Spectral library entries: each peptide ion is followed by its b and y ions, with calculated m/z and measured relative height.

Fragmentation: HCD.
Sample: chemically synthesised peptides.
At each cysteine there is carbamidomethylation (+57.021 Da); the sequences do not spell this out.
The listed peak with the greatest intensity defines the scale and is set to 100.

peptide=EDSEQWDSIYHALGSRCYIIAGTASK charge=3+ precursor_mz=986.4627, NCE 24
147.113,9 y1
234.145,12 y2
305.182,6 y3
461.151,16 b4
463.251,10 y5
534.288,14 y6
589.210,17 b5
692.356,25 y13^2+
748.898,15 y14^2+
775.289,12 b6
784.417,29 y15^2+
852.946,34 y16^2+
890.316,13 b7
934.478,65 y17^2+
991.020,16 y18^2+
1034.536,64 y19^2+
1083.550,8 y10
1090.432,6 b9
1092.049,100 y20^2+
1156.008,10 b19^2+
1185.089,91 y21^2+
1212.550,10 b20^2+
1249.118,36 y22^2+
1313.640,7 y23^2+
1390.555,7 b11

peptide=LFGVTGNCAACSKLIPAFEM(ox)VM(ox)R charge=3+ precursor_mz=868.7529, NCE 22
261.160,10 b2
318.181,10 b3
417.250,11 b4
506.733,33 y8^2+
518.297,6 b5
683.816,8 b13^2+
727.381,4 y12^2+
740.358,42 b14^2+
796.900,90 b15^2+
842.915,4 y14^2+
878.433,5 y15^2+
958.448,5 y16^2+
1012.459,100 y8
1015.470,7 y17^2+
1043.981,21 y18^2+
1094.505,60 y19^2+
1144.039,4 y20^2+
1172.549,37 y21^2+
1592.792,12 b15

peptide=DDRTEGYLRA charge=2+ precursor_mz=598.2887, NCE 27
231.061,1 b2
246.156,1 y2
359.240,1 y3
387.162,3 b3
419.172,1 b7^2+
483.262,36 y8^2+
522.303,1 y4
540.775,100 y9^2+
553.765,11 b9^2+
579.325,9 y5
617.253,5 b5
708.367,3 y6
809.415,5 y7
837.337,4 b7
950.421,2 b8

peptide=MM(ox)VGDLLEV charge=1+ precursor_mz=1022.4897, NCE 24
279.083,10 b2
360.213,2 y3
378.152,10 b3
435.173,5 b4
550.200,27 b5
645.345,9 y6
663.284,65 b6
744.414,25 y7
776.368,100 b7
891.449,3 y8
905.411,93 b8